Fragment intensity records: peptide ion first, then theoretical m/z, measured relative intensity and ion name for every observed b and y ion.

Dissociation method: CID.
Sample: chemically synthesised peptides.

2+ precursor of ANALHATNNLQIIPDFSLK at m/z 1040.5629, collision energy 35
347.229 2.0 y3
494.297 16.0 y4
507.267 5.0 b5
574.794 1.0 b11²⁺
578.305 9.0 b6
609.324 3.0 y5
631.336 1.0 b12²⁺
679.352 4.0 b7
706.377 100.0 y6
736.404 1.0 b14²⁺
793.395 4.0 b8
819.461 30.0 y7
855.962 10.0 y15²⁺
867.452 2.0 b16²⁺
907.438 4.0 b9
910.968 4.0 b17²⁺
912.504 5.0 y16²⁺
932.545 12.0 y8
948.023 5.0 y17²⁺
967.510 3.0 b18²⁺
1005.044 3.0 y18²⁺
1020.522 10.0 b10
1060.604 5.0 y9
1148.581 12.0 b11
1173.688 4.0 y10
1261.665 30.0 b12
1287.731 3.0 y11
1374.749 80.0 b13
1401.774 6.0 y12
1502.821 12.0 y13
1573.858 11.0 y14
1586.828 8.0 b15
1710.917 5.0 y15
1733.897 1.0 b16

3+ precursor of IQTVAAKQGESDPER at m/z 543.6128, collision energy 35
175.119 2.0 y1
201.111 6.0 y3²⁺
242.150 3.0 b2
302.140 4.0 y5²⁺
304.162 2.0 y2
343.198 4.0 b3
356.721 49.0 b7²⁺
366.662 7.0 y6²⁺
395.172 22.0 y7²⁺
401.214 57.0 y3
420.751 46.0 b8²⁺
442.266 6.0 b4
449.261 23.0 b9²⁺
459.202 48.0 y8²⁺
513.783 74.0 b10²⁺
516.241 56.0 y4
523.249 2.0 y9²⁺
557.299 14.0 b11²⁺
584.340 5.0 b6
594.286 1.0 y11²⁺
603.273 100.0 y5
614.812 44.0 b12²⁺
643.820 5.0 y12²⁺
663.338 1.0 b13²⁺
694.344 9.0 y13²⁺
712.435 47.0 b7
727.860 6.0 b14²⁺
732.316 27.0 y6
758.374 5.0 y14²⁺
789.337 99.0 y7
840.494 31.0 b8
897.515 6.0 b9
917.396 5.0 y8
1026.558 2.0 b10
1228.617 1.0 b12

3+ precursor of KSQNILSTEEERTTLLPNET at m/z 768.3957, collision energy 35
460.204 16.0 y4
573.288 11.0 y5
686.372 1.0 y6
708.360 6.0 b12²⁺
758.884 5.0 b13²⁺
809.408 2.0 b14²⁺
865.950 35.0 b15²⁺
866.934 5.0 y15²⁺
922.492 100.0 b16²⁺
1028.039 2.0 b18²⁺
1092.561 1.0 b19²⁺

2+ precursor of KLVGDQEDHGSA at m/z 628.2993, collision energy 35
234.108 5.0 y3
242.186 7.0 b2
341.255 11.0 b3
371.167 10.0 y4
372.151 5.0 y7²⁺
385.706 4.0 b7²⁺
398.276 6.0 b4
429.665 4.0 y8²⁺
443.219 3.0 b8²⁺
458.176 3.0 y9²⁺
486.194 14.0 y5
507.710 2.0 y10²⁺
511.749 22.0 b9²⁺
513.303 27.0 b5
540.259 52.0 b10²⁺
564.252 16.0 y11²⁺
583.775 100.0 b11²⁺
615.237 15.0 y6
641.362 3.0 b6
743.295 19.0 y7
770.404 23.0 b7
858.322 6.0 y8
885.431 27.0 b8
915.344 42.0 y9
1014.412 36.0 y10
1022.490 6.0 b9
1079.512 4.0 b10
1127.496 25.0 y11

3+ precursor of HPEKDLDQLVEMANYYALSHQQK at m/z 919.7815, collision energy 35
364.162 1.0 b3
403.230 3.0 y3
418.201 3.0 b7²⁺
482.230 2.0 b8²⁺
492.257 2.0 b4
538.772 4.0 b9²⁺
540.289 5.0 y4
569.288 4.0 y9²⁺
607.283 2.0 b5
626.309 6.0 y10²⁺
627.321 16.0 y5
652.828 6.0 b11²⁺
661.828 100.0 y11²⁺
718.348 6.0 b12²⁺
720.367 1.0 b6
727.348 6.0 y12²⁺
740.405 11.0 y6
753.867 4.0 b13²⁺
791.870 9.0 y13²⁺
810.888 9.0 b14²⁺
811.442 18.0 y7
835.394 13.0 b7
841.404 6.0 y14²⁺
892.420 24.0 b15²⁺
897.946 18.0 y15²⁺
961.975 7.0 y16²⁺
973.951 4.0 b16²⁺
974.505 26.0 y8
1009.470 5.0 b17²⁺
1019.489 2.0 y17²⁺
1066.012 5.0 b18²⁺
1076.031 7.0 y18²⁺
1076.537 5.0 b9
1109.528 8.0 b19²⁺
1133.544 6.0 y19²⁺
1137.569 9.0 y9
1175.605 3.0 b10
1178.057 2.0 b20²⁺
1197.592 34.0 y20²⁺
1242.087 6.0 b21²⁺
1251.612 12.0 y10
1262.113 39.0 y21²⁺
1304.648 2.0 b11
1306.116 10.0 b22²⁺
1310.639 8.0 y22²⁺
1322.649 4.0 y11
1453.689 5.0 y12
1506.726 2.0 b13
1582.732 4.0 y13
1681.800 1.0 y14

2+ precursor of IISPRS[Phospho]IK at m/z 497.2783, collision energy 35
147.113 1.0 y1
227.175 19.0 b2
260.197 6.0 y2
292.152 1.0 y4²⁺
314.207 11.0 b3
340.678 9.0 y5²⁺
384.194 100.0 y6²⁺
411.260 2.0 b4
424.225 2.0 b7²⁺
427.195 3.0 y3
440.736 17.0 y7²⁺
567.361 1.0 b5
583.296 5.0 y4
680.349 24.0 y5
734.360 4.0 b6
767.381 62.0 y6
847.444 2.0 b7
880.465 2.0 y7

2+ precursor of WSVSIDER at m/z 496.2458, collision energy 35
175.119 3.7 y1
274.119 31.5 b2
304.162 46.3 y2
359.690 5.6 y6²⁺
373.187 7.4 b3
419.188 38.9 y3
460.219 9.3 b4
532.273 24.1 y4
573.303 3.7 b5
619.305 90.7 y5
688.330 20.4 b6
718.373 100.0 y6
805.405 25.9 y7

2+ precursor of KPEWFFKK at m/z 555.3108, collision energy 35
226.155 13.0 b2
275.208 7.0 y2
344.676 6.0 b5²⁺
355.198 12.0 b3
378.216 3.0 y5²⁺
418.211 3.0 b6²⁺
422.276 7.0 y3
442.737 6.0 y6²⁺
482.258 15.0 b7²⁺
491.263 100.0 y7²⁺
541.277 36.0 b4
569.345 5.0 y4
688.345 10.0 b5
755.424 19.0 y5
835.414 33.0 b6
884.466 14.0 y6
963.509 65.0 b7
981.519 51.0 y7